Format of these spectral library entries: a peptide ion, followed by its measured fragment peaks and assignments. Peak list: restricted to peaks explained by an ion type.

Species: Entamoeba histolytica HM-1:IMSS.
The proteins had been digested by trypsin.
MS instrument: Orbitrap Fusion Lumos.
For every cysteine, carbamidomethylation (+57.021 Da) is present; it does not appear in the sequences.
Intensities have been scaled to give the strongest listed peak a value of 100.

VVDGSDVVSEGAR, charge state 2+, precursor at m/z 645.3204
```text
171.15 = 76 = a2
173.06 = 2 = int DG
175.12 = 6 = y1
187.11 = 2 = int VS
199.14 = 23 = b2
215.10 = 4 = int VD
242.08 = 2 = int DGS-18
260.09 = 3 = int DGS
272.12 = 2 = int VDG
303.18 = 10 = y3
314.17 = 6 = b3
359.16 = 3 = int VDGS
375.11 = 5 = int DGSD
432.22 = 2 = y4
502.23 = 2 = y5-17
519.25 = 18 = y5
545.26 = 2 = a6
555.24 = 3 = b6-18
573.25 = 6 = b6
618.32 = 25 = y6
672.32 = 2 = b7
717.39 = 19 = y7
832.42 = 17 = y8
919.45 = 9 = y9
958.46 = 2 = y10-18
976.47 = 35 = y10
1073.48 = 9 = y11-18
1091.50 = 100 = y11
1172.56 = 1 = y12-18
1190.56 = 9 = y12
```
Confidence: confident

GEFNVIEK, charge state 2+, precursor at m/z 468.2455
```text
102.05 = 91 = Imm-E
120.08 = 100 = Imm-F
129.10 = 62 = y1-18
130.09 = 20 = y1-17
147.11 = 34 = y1
159.08 = 52 = a2
187.07 = 26 = b2
258.14 = 21 = y2-18
276.15 = 20 = y2
361.19 = 17 = int FNV
389.24 = 21 = y3
488.31 = 12 = y4
602.35 = 22 = y5
749.42 = 35 = y6
```
Confidence: confident

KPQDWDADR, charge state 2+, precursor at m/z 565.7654
```text
158.09 = 4 = y1-17
159.09 = 2 = Imm-W
175.12 = 44 = y1
187.07 = 2 = int DA
208.14 = 4 = b2-18
209.13 = 7 = b2-17
226.12 = 13 = b4-18^2
226.16 = 15 = b2
273.12 = 3 = y2-17
336.20 = 11 = b3-18
337.19 = 2 = b3-17
341.15 = 9 = int PQD
354.21 = 4 = b3
361.18 = 34 = y3
444.18 = 9 = y7-18^2
452.22 = 2 = b4-17
469.24 = 6 = b4
476.21 = 8 = y4
492.71 = 2 = y8-18^2
493.20 = 10 = y8-17^2
501.72 = 62 = y8^2
527.23 = 2 = int PQDW
556.76 = 23 = prec-18^2
557.25 = 23 = prec-17^2
642.25 = 5 = int PQDWD
662.29 = 39 = y5
752.34 = 2 = b6-18
770.34 = 7 = b6
777.31 = 48 = y6
841.39 = 2 = b7
887.36 = 8 = y7-18
888.35 = 19 = y7-17
905.37 = 40 = y7
938.40 = 2 = b8-18
956.41 = 8 = b8
985.40 = 4 = y8-17
1002.43 = 100 = y8
```
Confidence: confident

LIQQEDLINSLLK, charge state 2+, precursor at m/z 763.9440
```text
173.13 = 6 = int SL-28
199.18 = 100 = a2
201.12 = 11 = int SL
227.18 = 33 = b2
228.13 = 6 = int IN
242.15 = 13 = int IQ
257.12 = 15 = int QQ
260.20 = 21 = y2
315.17 = 7 = int INS
355.23 = 21 = b3
373.28 = 9 = y3
428.25 = 6 = int LINS
460.31 = 15 = y4
574.36 = 52 = y5
577.82 = 7 = y10-18^2
641.85 = 69 = y11-18^2
687.44 = 44 = y6
710.34 = 6 = b6-17
800.52 = 24 = y7
915.55 = 39 = y8
1026.57 = 6 = y9-18
1044.59 = 59 = y9
1154.63 = 9 = y10-18
1155.63 = 24 = y10-17
1172.65 = 54 = y10
1282.70 = 10 = y11-18
1283.69 = 34 = y11-17
1300.72 = 28 = y11
```
Confidence: confident